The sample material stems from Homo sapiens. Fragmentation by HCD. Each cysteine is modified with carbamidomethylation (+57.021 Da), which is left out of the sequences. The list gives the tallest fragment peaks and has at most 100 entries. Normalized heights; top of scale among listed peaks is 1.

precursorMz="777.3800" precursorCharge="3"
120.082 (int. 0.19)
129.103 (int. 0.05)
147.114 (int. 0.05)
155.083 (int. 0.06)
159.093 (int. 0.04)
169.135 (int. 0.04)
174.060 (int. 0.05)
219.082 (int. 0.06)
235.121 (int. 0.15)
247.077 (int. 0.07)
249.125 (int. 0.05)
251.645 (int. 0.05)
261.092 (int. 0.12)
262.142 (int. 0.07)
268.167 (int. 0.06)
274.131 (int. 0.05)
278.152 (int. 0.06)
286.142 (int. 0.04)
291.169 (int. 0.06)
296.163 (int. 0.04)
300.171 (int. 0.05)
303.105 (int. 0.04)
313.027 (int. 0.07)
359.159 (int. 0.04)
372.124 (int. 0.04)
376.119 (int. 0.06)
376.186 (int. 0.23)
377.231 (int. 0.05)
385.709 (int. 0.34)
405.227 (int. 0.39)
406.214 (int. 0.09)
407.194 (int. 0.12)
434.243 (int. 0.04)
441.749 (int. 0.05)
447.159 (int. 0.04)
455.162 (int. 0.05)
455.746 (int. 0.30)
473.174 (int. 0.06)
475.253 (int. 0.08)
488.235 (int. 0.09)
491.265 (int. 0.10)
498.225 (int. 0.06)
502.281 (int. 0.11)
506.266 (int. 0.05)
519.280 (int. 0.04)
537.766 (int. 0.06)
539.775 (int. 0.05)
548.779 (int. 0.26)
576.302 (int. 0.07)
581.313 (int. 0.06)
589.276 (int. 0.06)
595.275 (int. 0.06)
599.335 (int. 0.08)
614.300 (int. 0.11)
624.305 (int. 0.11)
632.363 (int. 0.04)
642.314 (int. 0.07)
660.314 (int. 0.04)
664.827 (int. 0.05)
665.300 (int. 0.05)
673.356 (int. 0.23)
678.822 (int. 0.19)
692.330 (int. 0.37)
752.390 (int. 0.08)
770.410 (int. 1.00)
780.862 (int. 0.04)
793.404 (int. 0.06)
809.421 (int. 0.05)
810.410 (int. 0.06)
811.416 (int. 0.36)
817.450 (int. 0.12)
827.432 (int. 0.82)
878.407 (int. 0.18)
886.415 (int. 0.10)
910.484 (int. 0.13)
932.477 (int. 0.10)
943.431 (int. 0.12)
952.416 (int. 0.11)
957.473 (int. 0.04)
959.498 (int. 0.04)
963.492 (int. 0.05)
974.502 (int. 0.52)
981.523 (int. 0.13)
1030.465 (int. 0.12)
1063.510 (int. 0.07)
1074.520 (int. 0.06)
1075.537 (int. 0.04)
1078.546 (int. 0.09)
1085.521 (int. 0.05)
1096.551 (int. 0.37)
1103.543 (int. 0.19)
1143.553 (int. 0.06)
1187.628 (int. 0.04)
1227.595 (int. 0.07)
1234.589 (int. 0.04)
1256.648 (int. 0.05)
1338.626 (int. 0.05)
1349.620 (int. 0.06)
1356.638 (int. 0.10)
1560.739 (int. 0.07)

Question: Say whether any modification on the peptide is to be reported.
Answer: No modification to report.

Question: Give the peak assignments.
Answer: 770.41 [y7], 827.43 [y8], 974.50 [y9], 405.23 [b4], 1096.55 [b11], 811.42 [b8], 385.71 [y7²⁺], 455.75 [b9²⁺], 548.78 [b11²⁺], 376.19 [y3], 673.36 [y6], 120.08 [immonium F], 678.82 [b13²⁺], 1103.54 [y10], 235.12 [b2], 981.52 [b10], 910.48 [b9], 261.09 [int. ME], 407.19 [int. PPPD], 614.30 [b12²⁺], 502.28 [b5], 624.31 [int. PPTVND], 491.27 [b10²⁺], 1356.64 [b13], 1078.55 [b11-H2O], 406.21 [b8²⁺], 599.34 [b6], 475.25 [y4], 1560.74 [b15], 247.08 [int. DM], 1227.60 [b12], 262.14 [y2], 576.30 [y5], 498.23 [int. PDVAD], 793.40 [b8-H2O], 595.28 [int. PPDVAD], 219.08 [int. DM-CO], 1349.62 [y12], 376.12 [int. DME], 155.08 [int. PG], 810.41 [y8-NH3], 268.17 [int. PGL], 278.15 [int. PPT-H2O], 291.17 [b6-H2O²⁺], 251.65 [b5²⁺], 300.17 [b6²⁺], 1338.63 [b13-H2O], 274.13 [b3-H2O], 506.27 [int. PPPDV], 539.78 [b11-H2O²⁺], 147.11 [y1], 377.23 [a4], 129.10 [y1-H2O], 809.42 [y8-H2O], 1234.59 [y11], 286.14 [int. DVA], 957.47 [y9-NH3], 447.16 [int. ADME], 296.16 [int. PPT], 780.86 [b15²⁺], 359.16 [y3-NH3]

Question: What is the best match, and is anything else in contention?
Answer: HPGLPPPDVADMEFGPPTVNDK (confidence 99%)

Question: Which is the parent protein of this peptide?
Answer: Multiple inositol polyphosphate phosphatase 1 (MINPP1, Q9UNW1), residues 203 to 224.